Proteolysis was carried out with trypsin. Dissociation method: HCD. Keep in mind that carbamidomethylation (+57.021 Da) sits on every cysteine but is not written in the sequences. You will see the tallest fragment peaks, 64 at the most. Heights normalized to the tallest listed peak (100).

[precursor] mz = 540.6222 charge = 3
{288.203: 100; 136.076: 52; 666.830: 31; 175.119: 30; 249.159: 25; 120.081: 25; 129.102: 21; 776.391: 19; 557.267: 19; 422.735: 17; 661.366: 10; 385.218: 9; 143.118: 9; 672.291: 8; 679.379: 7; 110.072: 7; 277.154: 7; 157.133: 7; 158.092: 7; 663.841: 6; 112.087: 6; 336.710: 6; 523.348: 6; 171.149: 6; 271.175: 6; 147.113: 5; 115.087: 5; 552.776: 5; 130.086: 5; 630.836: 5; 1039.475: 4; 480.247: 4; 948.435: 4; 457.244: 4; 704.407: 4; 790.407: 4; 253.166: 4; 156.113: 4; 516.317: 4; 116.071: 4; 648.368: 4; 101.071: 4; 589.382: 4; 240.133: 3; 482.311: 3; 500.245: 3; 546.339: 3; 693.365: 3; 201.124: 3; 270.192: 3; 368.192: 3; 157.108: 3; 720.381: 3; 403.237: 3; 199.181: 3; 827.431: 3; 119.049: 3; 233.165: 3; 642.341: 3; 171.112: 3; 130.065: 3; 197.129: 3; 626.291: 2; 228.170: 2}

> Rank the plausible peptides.
YIIRDN[Deamidated]GDRIDLR
Assignment confidence: 99%

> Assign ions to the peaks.
ion	m/z
immonium R-17	112.087
immonium Y	136.076
y1-18	157.108
y1-17	158.092
y1	175.119
a2	249.159
y2-18	270.192
y2-17	271.175
b2	277.154
y2	288.203
y5^2+	336.710
y3-18	385.218
y7^2+	422.735
y8^2+	480.247
internal IRDN[Deamidated]	500.245
y4	516.317
b4	546.339
b9^2+	552.776
b5	661.366
y11-17^2+	663.841
b11^2+	666.830
y12-17^2+	720.381
b6	776.391
y7-17	827.431
b8	948.435

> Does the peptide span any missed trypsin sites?
Number missed: 2, directly after R4 and R9.

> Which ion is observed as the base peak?
The signal at m/z 288.203 is annotated y2: the last 2 residues (LR), charge 1+.

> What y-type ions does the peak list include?
y1, y2, y4, y5, y7 and y8.